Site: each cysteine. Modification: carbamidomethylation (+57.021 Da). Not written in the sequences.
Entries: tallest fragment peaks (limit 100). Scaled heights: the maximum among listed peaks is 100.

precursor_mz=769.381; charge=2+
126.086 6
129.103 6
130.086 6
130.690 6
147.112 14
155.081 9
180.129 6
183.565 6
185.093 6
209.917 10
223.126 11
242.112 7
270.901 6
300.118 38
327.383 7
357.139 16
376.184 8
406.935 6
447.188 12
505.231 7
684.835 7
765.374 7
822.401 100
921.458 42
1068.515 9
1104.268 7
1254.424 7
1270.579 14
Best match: IGPSDFVGFLENDK (confidence 0.99)
Modified residues: none
Formula: C70H104N16O23
Theoretical neutral mass: 1536.7460 Da
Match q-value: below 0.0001
Protein: Myo-inositol-1-phosphate synthase (ino, A0A060HMU4)
Protein positions: 267-280
Observed mass: 1536.747 Da
Peak assignments: y(1) (147.112) | y(3) (376.184) | y(4) (505.231) | y(6) (765.374) | y(7) (822.401) | y(8) (921.458) | y(9) (1068.515) | y(11) (1270.579) | y(1)-H2O (129.103) | y(1)-NH3 (130.086) | internal GP (155.081) | internal PS (185.093) | internal GPS (242.112) | internal PSD (300.118) | internal GPSD (357.139) | internal PSDF (447.188)

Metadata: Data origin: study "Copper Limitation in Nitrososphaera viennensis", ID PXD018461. Taxonomy: Nitrososphaera viennensis EN76. Recorded for this sample: strain: EN76; material: cells; treatment: copper limitation (TETA chelator); time: 13 days; extract: TRIzol protein extract. Protein cleavage by trypsin. Instrument for these spectra: Q Exactive Plus. These are deconvoluted peaks, so an ion of higher charge, the precursor included, can appear at its 1+ m/z.